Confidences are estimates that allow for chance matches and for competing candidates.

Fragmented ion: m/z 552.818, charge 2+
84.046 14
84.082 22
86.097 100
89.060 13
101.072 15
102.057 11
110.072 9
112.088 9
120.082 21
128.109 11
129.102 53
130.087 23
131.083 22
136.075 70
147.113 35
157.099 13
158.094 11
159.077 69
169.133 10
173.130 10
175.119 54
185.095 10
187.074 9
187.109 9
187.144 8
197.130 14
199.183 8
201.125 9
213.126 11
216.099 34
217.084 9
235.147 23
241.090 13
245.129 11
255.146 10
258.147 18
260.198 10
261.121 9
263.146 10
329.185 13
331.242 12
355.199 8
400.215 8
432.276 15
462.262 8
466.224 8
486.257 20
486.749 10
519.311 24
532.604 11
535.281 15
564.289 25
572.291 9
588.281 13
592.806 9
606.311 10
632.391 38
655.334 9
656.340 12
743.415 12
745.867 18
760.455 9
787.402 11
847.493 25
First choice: TGVSQLSTALK
Conf.: 99%
Modified residues: none | Chemical formula: C47H85N13O17 | Matched intensity: 42% | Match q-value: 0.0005 | Species: Mus musculus | Order taken from the database: T1-G2, T8-A9
Ion assignments:
84.046 imm(Q-NH3)
86.097 imm(L/I)
101.072 imm(Q)
129.102 y1-H2O
130.087 y1-NH3
131.083 a2
147.113 y1
159.077 b2
258.147 b3
260.198 y2
432.276 y4
519.311 y5
632.391 y6
655.334 b7-H2O
743.415 y7-NH3
760.455 y7
847.493 y8

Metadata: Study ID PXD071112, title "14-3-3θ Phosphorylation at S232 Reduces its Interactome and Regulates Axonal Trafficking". This sample is of Mus musculus origin. Sample conditions: material: cerebral cortex; genotype: 14-3-3θ S232D knock-in; sex: male; time: 3 months of age; extract: anti-14-3-3θ immunoprecipitation. Protein cleavage by trypsin. Note that the data were acquired on LTQ Orbitrap Velos with HCD fragmentation.